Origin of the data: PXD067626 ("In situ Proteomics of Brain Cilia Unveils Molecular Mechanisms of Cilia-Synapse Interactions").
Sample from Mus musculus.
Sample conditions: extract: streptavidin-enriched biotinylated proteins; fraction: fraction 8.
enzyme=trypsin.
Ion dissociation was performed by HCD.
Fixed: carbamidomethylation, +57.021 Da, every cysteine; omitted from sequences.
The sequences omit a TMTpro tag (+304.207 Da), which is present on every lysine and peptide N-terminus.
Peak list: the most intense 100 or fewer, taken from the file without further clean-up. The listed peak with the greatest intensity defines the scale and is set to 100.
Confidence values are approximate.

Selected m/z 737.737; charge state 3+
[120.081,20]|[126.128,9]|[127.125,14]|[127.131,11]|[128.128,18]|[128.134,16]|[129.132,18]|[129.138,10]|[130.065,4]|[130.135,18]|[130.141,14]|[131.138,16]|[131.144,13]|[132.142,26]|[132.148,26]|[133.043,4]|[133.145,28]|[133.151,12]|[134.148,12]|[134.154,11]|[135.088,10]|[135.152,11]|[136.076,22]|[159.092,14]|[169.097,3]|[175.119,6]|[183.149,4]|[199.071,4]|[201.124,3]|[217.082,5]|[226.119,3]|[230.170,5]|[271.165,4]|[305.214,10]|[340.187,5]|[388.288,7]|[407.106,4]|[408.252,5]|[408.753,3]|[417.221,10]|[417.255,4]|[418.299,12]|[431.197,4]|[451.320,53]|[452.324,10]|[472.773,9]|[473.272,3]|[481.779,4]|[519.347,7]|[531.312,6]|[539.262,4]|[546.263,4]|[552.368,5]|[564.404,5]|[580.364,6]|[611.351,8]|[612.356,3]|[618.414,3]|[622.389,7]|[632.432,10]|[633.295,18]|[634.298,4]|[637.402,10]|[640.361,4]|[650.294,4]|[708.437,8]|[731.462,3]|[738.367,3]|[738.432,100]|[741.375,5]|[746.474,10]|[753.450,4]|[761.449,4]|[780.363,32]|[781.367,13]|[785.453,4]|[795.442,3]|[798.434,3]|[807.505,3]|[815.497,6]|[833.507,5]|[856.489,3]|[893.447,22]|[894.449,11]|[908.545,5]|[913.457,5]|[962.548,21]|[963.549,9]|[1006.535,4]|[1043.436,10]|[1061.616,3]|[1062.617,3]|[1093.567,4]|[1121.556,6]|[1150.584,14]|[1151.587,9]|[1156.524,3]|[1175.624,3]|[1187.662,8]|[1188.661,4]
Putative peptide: LTLNSEVGSLLFSEGGAGR
Confidence in the match: firm, 99%
Alternatives: n/a
Modified residues: only the fixed ones
Theoretical neutral mass: 2210.1868 Da
Share of listed intensity explained: 56%
Neutral mass: 2210.189 Da
Cleavage: one end was not made by the enzyme
Marked peaks:
- 120.081: immonium F
- 126.128: reporter ion
- 127.125: reporter ion
- 127.131: reporter ion
- 128.128: reporter ion
- 128.134: reporter ion
- 129.132: reporter ion
- 129.138: reporter ion
- 130.135: reporter ion
- 130.141: reporter ion
- 131.138: reporter ion
- 131.144: reporter ion
- 132.142: reporter ion
- 132.148: reporter ion
- 133.145: reporter ion
- 133.151: reporter ion
- 134.148: reporter ion
- 134.154: reporter ion
- 135.152: reporter ion
- 175.119: y1
- 305.214: tag ion
- 417.221: y5
- 418.299: b1
- 519.347: b2
- 546.263: y6
- 632.432: b3
- 633.295: y7
- 634.298: y7 13C
- 746.474: b4
- 780.363: y8
- 781.367: y8 13C
- 815.497: b5-H2O
- 833.507: b5
- 893.447: y9
- 894.449: y9 13C
- 962.548: b6
- 963.549: b6 13C
- 1006.535: y10
- 1061.616: b7
- 1062.617: b7 13C
- 1093.567: y11
- 1150.584: y12
- 1151.587: y12 13C
- 1187.662: b9-H2O
- 1188.661: b9-H2O 13C